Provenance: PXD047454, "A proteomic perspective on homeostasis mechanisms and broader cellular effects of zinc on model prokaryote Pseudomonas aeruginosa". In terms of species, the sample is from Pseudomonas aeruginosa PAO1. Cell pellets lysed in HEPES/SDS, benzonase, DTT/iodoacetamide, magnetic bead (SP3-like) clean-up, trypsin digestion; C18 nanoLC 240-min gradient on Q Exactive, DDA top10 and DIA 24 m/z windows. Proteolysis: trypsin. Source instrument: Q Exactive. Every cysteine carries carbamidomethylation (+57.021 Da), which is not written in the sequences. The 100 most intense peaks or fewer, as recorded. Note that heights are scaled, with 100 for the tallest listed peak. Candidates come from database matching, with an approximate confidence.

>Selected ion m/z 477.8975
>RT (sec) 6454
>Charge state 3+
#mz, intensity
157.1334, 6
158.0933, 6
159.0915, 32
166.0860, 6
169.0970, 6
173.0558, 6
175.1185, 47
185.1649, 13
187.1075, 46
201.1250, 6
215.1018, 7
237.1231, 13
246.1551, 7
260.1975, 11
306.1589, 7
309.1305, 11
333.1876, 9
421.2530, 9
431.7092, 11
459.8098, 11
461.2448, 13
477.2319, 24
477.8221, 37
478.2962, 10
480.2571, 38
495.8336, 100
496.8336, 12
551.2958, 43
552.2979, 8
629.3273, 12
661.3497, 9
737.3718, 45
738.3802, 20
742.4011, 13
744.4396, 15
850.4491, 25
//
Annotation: [(158.0933, "y1-NH3"), (159.0915, "W immonium"), (173.0558, "b2"), (175.1185, "y1"), (246.1551, "y2"), (309.1305, "internal NGH"), (333.1876, "y3"), (480.2571, "y4"), (551.2958, "y5"), (552.2979, "y5 isotope"), (737.3718, "y6"), (738.3802, "y6 isotope"), (850.4491, "y7")]
Rank 1: GDTNGHLWAFSAR
Confidence: firm
Formula: C63H90N20O19
Calculated mass: 1430.6691 Da
Explained intensity: 43%
Backbone bonds with an ion: 8 of 12
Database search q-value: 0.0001
Species: Pseudomonas aeruginosa
Precursor neutral mass: 1430.671 Da
Stretches of unproven order: G1-D2, T3-H6